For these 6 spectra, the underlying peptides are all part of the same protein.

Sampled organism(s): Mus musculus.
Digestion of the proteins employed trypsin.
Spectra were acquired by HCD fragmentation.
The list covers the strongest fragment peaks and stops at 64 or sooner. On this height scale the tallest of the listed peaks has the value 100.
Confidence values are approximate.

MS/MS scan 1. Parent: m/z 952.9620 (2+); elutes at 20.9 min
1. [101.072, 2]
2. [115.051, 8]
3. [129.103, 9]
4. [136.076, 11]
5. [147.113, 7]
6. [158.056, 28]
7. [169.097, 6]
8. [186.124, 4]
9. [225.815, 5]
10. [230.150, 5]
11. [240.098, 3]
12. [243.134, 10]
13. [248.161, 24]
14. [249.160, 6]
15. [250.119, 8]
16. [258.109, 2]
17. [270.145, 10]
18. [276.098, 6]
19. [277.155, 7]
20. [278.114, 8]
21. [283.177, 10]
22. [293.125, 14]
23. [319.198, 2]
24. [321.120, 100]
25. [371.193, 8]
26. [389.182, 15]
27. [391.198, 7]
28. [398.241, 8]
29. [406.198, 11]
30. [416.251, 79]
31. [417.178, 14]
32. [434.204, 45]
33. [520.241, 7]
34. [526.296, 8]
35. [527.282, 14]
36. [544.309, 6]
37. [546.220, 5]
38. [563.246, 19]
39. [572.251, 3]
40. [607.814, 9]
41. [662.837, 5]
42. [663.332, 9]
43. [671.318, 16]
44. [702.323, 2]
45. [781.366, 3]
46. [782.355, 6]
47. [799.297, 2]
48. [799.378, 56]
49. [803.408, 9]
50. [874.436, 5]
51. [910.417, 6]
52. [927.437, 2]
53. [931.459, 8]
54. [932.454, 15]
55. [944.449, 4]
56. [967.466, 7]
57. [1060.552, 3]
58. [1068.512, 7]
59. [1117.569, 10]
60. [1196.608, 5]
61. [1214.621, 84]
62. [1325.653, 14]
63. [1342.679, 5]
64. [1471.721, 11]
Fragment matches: {"147.11": "y1 +K", "248.16": "y2 +T", "319.20": "y3 +A", "416.25": "y4 +P", "544.31": "y5 +Q", "803.41": "y7 +C(+57.02)V", "932.45": "y8 +E", "1060.55": "y9 +K", "1117.57": "y10 +G", "1214.62": "y11 +P", "607.81": "y11++", "1342.68": "y12 +Q", "1471.72": "y13 +E", "874.44": "y15++ +YL", "158.06": "b1 +(+43.01)-N", "321.12": "b2 +Y", "434.20": "b3 +L", "563.25": "b4 +E", "129.10": "y1-H2O", "230.15": "y2-H2O", "398.24": "y4-H2O", "526.30": "y5-H2O", "527.28": "y5-NH3", "1196.61": "y11-H2O", "1325.65": "y12-NH3", "662.84": "y12-H2O++", "663.33": "y12-NH3++", "417.18": "b3-NH3", "546.22": "b4-NH3", "293.13": "a2", "944.45": "parent-NH3++", "169.10": "int PA", "186.12": "int GK", "240.10": "int EQ-H2O", "243.13": "int LE", "249.16": "int YL-CO", "258.11": "int EQ", "270.15": "int PAT", "277.16": "int YL", "283.18": "int PGK", "371.19": "int LEQ", "406.20": "int YLE", "572.25": "int PGKEC(+57.02)", "671.32": "int PGKEC(+57.02)V", "101.07": "Q immonium", "136.08": "Y immonium"}
Likeliest peptide: (+43.01)-NYLEQPGKEC(+57.02)VQPATK [0.90]

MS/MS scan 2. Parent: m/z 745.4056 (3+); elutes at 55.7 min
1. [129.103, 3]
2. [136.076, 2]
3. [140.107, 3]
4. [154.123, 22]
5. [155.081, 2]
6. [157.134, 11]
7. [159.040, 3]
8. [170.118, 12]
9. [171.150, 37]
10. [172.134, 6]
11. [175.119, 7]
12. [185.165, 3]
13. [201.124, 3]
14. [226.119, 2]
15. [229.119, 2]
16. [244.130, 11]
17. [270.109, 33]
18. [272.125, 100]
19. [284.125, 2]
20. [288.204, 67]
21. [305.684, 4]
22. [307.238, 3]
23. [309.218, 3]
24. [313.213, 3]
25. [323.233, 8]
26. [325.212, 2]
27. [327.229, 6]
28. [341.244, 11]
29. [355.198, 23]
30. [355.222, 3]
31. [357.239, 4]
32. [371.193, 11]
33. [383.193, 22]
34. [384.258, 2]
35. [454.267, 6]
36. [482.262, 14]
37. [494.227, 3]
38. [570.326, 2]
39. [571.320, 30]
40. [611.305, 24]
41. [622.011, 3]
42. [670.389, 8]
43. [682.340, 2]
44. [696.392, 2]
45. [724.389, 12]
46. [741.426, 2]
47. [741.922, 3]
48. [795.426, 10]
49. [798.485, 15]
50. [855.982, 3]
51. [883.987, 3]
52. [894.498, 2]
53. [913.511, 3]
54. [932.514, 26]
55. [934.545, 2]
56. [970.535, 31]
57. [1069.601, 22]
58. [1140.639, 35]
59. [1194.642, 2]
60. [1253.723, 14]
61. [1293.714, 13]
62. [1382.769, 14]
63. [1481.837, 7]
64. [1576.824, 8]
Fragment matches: {"175.12": "y1 +R", "288.20": "y2 +I", "571.32": "y5 +PAD", "670.39": "y6 +V", "798.49": "y7 +K", "913.51": "y8 +D", "970.54": "y9 +G", "1069.60": "y10 +V", "1140.64": "y11 +A", "1253.72": "y12 +I", "1382.77": "y13 +E", "1481.84": "y14 +V", "741.43": "y14++", "883.99": "y17++ +GDI", "932.51": "y18++ +P", "622.01": "y18+++", "159.04": "b1 +(+43.01)-D", "272.13": "b2 +I", "371.19": "b3 +V", "244.13": "a2", "155.08": "int PG", "201.12": "int DI-CO", "229.12": "int DI", "270.11": "int PGD", "284.13": "int PAD", "383.19": "int PGDI", "482.26": "int PGDIV", "611.31": "int PGDIVE", "741.92": "y14++ isotope"}
Likeliest peptide: (+43.01)-DIVPGDIVEIAVGDKVPADIR [0.85]

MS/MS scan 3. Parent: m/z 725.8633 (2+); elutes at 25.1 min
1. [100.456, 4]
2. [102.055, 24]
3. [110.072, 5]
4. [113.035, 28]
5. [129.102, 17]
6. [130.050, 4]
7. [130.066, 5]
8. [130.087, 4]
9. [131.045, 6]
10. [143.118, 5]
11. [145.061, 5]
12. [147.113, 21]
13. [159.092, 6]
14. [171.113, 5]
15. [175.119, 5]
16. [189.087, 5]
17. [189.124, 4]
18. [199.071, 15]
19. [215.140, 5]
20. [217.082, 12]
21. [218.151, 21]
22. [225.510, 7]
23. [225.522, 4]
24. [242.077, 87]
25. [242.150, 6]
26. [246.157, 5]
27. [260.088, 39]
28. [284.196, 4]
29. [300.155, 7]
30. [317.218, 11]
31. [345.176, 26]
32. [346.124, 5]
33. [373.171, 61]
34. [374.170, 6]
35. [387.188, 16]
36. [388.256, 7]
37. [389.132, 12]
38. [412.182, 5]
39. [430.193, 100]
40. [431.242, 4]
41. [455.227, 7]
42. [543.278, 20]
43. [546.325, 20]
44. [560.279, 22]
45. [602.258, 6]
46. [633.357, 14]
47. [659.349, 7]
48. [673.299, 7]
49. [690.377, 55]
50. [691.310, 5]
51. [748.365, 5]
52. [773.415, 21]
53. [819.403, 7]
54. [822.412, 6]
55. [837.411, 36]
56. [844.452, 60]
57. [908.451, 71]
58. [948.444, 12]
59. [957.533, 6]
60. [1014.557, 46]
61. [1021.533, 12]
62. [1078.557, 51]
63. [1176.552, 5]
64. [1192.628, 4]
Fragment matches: {"147.11": "y1 +K", "218.15": "y2 +A", "317.22": "y3 +V", "388.26": "y4 +A", "546.33": "y6 +GT", "633.36": "y7 +S", "690.38": "y8 +G", "837.41": "y9 +M(+15.99)", "908.45": "y10 +A", "1021.53": "y11 +I", "1078.56": "y12 +G", "131.05": "b1 +(+43.01)-S", "260.09": "b2 +E", "373.17": "b3 +I", "430.19": "b4 +G", "543.28": "b5 +I", "129.10": "y1-H2O", "130.09": "y1-NH3", "773.42": "y9-CH4SO", "819.40": "y9-H2O", "844.45": "y10-CH4SO", "957.53": "y11-CH4SO", "1014.56": "y12-CH4SO", "242.08": "b2-H2O", "412.18": "b4-H2O", "345.18": "a3", "143.12": "int IG-CO", "145.06": "int GS", "171.11": "int IG", "242.15": "int GIA", "284.20": "int IGI", "300.16": "int EIG", "102.06": "E immonium"}
Likeliest peptide: (+43.01)-SEIGIAM(+15.99)GSGTAVAK [0.90]

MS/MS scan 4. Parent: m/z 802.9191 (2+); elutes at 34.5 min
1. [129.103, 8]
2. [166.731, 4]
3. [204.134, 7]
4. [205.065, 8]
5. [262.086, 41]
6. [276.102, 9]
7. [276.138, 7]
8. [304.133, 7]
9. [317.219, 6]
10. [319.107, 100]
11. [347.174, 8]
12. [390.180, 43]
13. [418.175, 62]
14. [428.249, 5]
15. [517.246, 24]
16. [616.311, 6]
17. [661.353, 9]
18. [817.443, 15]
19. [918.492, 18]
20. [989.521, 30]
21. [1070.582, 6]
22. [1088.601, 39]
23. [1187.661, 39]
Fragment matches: {"204.13": "y2 +GK", "317.22": "y3 +I", "661.35": "y6 +NTE", "817.44": "y8 +GV", "918.49": "y9 +T", "989.52": "y10 +A", "1088.60": "y11 +V", "1187.66": "y12 +V", "262.09": "b2 +(+43.01)-AM(+15.99)", "319.11": "b3 +G", "418.18": "b4 +V", "517.25": "b5 +V", "616.31": "b6 +V", "129.10": "y1-H2O", "428.25": "y4-H2O", "1070.58": "y11-H2O", "390.18": "a4", "205.07": "int M(+15.99)G", "304.13": "int M(+15.99)GV"}
Likeliest peptide: (+43.01)-AM(+15.99)GVVVATGVNTEIGK [0.90]

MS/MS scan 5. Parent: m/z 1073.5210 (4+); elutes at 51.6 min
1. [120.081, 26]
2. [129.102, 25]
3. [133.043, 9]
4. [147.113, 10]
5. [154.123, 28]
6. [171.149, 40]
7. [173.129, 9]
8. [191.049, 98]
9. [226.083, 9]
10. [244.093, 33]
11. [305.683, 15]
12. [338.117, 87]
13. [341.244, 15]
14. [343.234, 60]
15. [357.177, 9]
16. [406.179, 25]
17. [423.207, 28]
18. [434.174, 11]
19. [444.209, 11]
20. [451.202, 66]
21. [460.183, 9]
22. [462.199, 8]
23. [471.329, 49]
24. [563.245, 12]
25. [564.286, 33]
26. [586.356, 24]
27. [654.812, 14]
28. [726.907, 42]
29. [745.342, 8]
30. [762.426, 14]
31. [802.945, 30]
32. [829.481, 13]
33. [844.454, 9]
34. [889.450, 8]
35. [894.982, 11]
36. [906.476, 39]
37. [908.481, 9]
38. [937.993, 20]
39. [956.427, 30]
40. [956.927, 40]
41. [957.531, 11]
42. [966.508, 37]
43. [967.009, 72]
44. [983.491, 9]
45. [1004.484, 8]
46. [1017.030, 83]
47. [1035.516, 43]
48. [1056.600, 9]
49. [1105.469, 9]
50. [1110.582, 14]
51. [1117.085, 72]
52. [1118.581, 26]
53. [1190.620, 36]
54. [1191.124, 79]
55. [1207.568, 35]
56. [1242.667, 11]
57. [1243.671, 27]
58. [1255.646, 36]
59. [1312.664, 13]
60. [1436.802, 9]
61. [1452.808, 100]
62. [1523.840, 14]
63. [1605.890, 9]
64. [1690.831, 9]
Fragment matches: {"147.11": "y1 +K", "343.23": "y3 +PV", "471.33": "y4 +K", "586.36": "y5 +D", "829.48": "y7 +KD", "957.53": "y8 +Q", "1056.60": "y9 +V", "1242.67": "y11 +GE", "1452.81": "y13 +PI", "726.91": "y13++", "1523.84": "y14 +A", "762.43": "y14++", "937.99": "y17++ +STY", "966.51": "y18++ +G", "1017.03": "y19++ +T", "1117.09": "y21++ +SI", "1190.62": "y22++ +F", "191.05": "b1 +(+43.01)-M(+15.99)", "338.12": "b2 +F", "451.20": "b3 +I", "564.29": "b4 +L", "906.48": "b7 +DKV", "1035.52": "b8 +E", "1207.57": "b10 +GD", "654.81": "b11++ +T", "956.43": "b16++", "129.10": "y1-H2O", "889.45": "b7-NH3", "423.21": "a3", "226.08": "int NE-H2O", "244.09": "int NE", "357.18": "int LNE", "444.21": "int SLNE", "462.20": "int TC(+57.02)SL", "120.08": "F immonium", "133.04": "C(cam) immonium", "956.93": "b16++ isotope", "967.01": "y18++ isotope", "1191.12": "y22++ isotope"}
Likeliest peptide: (+43.01)-M(+15.99)FILDKVEGDTC(+57.02)SLNEFSITGSTYAPIGEVQKDDKPVK [0.90]

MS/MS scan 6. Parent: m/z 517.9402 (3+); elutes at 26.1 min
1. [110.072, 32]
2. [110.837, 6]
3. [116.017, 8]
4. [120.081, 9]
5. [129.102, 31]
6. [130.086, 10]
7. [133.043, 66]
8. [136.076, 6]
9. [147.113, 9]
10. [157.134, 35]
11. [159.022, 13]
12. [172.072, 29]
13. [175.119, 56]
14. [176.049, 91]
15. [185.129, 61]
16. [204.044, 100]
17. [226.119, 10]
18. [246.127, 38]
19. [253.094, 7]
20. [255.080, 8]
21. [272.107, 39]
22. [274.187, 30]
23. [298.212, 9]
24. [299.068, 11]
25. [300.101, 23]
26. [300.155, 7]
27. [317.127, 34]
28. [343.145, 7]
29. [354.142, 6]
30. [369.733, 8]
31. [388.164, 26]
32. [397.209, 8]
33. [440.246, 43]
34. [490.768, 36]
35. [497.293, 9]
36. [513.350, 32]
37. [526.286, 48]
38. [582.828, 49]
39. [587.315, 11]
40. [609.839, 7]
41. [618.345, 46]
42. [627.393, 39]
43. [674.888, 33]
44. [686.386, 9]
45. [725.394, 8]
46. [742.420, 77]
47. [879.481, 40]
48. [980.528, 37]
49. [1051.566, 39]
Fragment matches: {"175.12": "y1 +R", "513.35": "y4 +PLK", "627.39": "y5 +N", "742.42": "y6 +D", "879.48": "y7 +H", "440.25": "y7++", "980.53": "y8 +T", "490.77": "y8++", "1051.57": "y9 +A", "526.29": "y9++", "582.83": "y10++ +L", "618.35": "y11++ +A", "674.89": "y12++ +L", "204.04": "b1 +(+43.01)-C(+57.02)", "317.13": "b2 +L", "388.16": "b3 +A", "725.39": "y6-NH3", "609.84": "y11-NH3++", "176.05": "a1", "157.13": "int LA-CO", "185.13": "int LA", "253.09": "int HD", "298.21": "int LAL", "354.14": "int THD", "110.07": "H immonium", "133.04": "C(cam) immonium"}
Likeliest peptide: (+43.01)-C(+57.02)LALATHDNPLKR [0.90]

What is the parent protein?
Sarcoplasmic/endoplasmic reticulum calcium ATPase 2 (Atp2a2, O55143).

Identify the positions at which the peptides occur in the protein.
DIVPGDIVEIAVGDKVPADIR (144-164), AMGVVVATGVNTEIGK (219-234), MFILDKVEGDTCSLNEFSITGSTYAPIGEVQKDDKPVK (366-403), CLALATHDNPLKR (560-572), SEIGIAMGSGTAVAK (713-727), NYLEQPGKECVQPATK (989-1004).

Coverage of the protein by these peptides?
Out of 1044 residues, 119; that is 11%.